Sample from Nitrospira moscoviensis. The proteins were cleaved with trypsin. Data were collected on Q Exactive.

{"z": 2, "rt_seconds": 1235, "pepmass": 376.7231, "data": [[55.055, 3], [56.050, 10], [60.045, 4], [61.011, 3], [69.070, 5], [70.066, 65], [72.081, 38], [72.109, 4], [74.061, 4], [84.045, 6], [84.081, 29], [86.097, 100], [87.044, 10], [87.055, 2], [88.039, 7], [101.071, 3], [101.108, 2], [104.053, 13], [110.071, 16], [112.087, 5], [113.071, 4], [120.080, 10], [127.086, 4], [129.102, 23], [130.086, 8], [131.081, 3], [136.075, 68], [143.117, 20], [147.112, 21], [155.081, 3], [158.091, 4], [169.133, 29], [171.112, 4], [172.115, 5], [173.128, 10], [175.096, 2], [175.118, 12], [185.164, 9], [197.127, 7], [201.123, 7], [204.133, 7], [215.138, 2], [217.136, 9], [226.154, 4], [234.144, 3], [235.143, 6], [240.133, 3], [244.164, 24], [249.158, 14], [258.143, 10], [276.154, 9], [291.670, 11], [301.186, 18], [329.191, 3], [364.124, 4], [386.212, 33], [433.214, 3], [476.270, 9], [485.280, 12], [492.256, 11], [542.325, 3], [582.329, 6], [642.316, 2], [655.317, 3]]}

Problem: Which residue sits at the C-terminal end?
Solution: R (arginine).

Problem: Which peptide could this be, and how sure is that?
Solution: GIPVGPGR, probability 0.98

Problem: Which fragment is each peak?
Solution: 175.12 = y1 +R | 329.19 = y3 +PG | 386.21 = y4 +G | 485.28 = y5 +V | 582.33 = y6 +P | 291.67 = y6 2+ | 171.11 = b2 +GI | 158.09 = y1-NH3 | 143.12 = a2 | 70.07 = imm(P) | 72.08 = imm(V) | 86.10 = imm(L/I) | 112.09 = imm(R-NH3)

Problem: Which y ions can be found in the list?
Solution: y1, y3, y4, y5 and y6.

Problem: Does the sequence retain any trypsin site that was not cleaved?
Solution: Count: 0.

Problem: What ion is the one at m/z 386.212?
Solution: Identity of m/z 386.212: y4 - the last 4 residues (GPGR), charge 1+.